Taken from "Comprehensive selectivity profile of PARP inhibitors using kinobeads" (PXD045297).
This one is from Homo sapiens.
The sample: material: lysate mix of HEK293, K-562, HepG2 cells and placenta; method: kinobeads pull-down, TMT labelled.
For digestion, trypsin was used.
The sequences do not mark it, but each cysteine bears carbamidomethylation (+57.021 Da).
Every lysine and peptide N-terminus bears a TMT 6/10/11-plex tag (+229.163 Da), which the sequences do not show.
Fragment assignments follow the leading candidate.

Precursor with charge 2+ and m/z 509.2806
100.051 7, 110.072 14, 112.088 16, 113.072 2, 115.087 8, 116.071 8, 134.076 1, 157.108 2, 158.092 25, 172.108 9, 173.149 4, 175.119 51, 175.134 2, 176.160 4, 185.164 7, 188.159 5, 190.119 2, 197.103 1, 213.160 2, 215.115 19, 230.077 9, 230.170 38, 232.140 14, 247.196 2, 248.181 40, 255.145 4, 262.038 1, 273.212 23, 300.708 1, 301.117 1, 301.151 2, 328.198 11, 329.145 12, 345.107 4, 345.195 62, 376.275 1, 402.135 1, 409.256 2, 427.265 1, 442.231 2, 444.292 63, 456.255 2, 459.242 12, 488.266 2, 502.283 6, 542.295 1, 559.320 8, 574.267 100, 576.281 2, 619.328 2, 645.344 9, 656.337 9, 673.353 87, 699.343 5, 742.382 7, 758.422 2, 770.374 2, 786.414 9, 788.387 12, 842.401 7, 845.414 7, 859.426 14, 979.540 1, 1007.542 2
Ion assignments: y1 +R 175.12; y2 +G 232.14; y4 +VI 444.29; y5 +D 559.32; b1 +N(+0.98) 345.20; b2 +N 459.24; b3 +D 574.27; b5 +VI 786.41; y1-H2O 157.11; y1-NH3 158.09; y2-NH3 215.12; y3-NH3 328.20; y4-NH3 427.27; y5-NH3 542.30; y6-NH3 656.34; a5 758.42; int VI-CO 185.16; int VI 213.16; int ND 230.08; int NDV 329.15; int NDVI 442.23; R-NH3 immonium 112.09; cleaved tag 230.17
Putative peptide: N(+0.98)NDVIGR
Assignment confidence: 98%
PTMs: deamidation on N1
Elemental formula: C39[13C]4H73N12[15N]O15
Calculated monoisotopic mass: 1016.5454 Da
Precursor error: +1.3 ppm
Bonds covered: 5 of 6
Protein: Focal adhesion kinase 1 (PTK2, Q05397)
Position in protein: 628-634
Residues the ladder does not order: V4-I5